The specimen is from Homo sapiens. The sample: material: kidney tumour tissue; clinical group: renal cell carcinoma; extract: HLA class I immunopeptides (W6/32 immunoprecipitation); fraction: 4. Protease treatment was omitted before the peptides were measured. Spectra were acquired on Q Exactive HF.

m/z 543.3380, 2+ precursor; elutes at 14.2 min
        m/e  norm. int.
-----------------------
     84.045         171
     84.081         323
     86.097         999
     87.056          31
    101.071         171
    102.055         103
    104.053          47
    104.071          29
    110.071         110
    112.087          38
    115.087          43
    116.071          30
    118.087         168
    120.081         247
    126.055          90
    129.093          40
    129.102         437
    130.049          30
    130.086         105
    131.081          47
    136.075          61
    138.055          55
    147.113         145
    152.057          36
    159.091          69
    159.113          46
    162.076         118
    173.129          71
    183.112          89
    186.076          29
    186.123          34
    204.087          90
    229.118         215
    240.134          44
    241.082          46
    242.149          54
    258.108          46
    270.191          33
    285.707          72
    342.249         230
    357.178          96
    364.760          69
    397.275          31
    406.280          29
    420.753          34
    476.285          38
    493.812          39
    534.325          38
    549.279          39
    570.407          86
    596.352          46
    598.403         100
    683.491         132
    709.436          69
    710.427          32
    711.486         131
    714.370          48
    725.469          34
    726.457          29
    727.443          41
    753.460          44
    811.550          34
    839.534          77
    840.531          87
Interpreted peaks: 86.097 imm. L/I; 84.081 imm. K-NH3; 229.118 y2-H2O+; 84.045 imm. E-H2O; 101.071 imm. Q; 118.087 y1+; 683.491 a6+; 711.486 b6+; 102.055 imm. E; 598.403 b5+; 357.178 y3-H2O+; 570.407 a5+; 839.534 b7+; 112.087 imm. R-NH3; 534.325 precursor-H2O++; 476.285 b8-NH3++; 811.550 a7+; 270.191 b2+
Top hit: RLKSIIQEV [fairly high]
Calculated mass: 1084.6604 Da | Error: +0.9 ppm | Share of listed intensity explained: 47% | Backbone bonds with an ion: 5 of 8 | Species: Homo sapiens | Stretches of unproven order: R1-L2, K3-I5